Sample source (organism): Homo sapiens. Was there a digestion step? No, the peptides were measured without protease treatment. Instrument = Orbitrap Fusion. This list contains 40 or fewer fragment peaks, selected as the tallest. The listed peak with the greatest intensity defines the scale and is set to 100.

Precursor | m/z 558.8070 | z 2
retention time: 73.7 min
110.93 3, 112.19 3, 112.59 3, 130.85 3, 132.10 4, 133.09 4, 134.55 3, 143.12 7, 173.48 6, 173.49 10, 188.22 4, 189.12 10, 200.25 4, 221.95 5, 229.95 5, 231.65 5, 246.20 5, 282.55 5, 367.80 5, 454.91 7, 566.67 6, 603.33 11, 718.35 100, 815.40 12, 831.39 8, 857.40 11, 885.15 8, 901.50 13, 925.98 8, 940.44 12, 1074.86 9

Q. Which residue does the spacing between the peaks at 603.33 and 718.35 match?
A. The two peaks differ by 115.02; this matches aspartate (D), residue mass 115.03.

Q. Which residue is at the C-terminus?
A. Leucine or isoleucine, symbol L/I.

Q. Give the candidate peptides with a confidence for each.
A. RVSPYDPIGL
Assignment confidence: confident

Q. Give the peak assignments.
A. y1+ at 132.10, y2+ at 189.12, b5+ at 603.33, b6+ at 718.35, b7+ at 815.40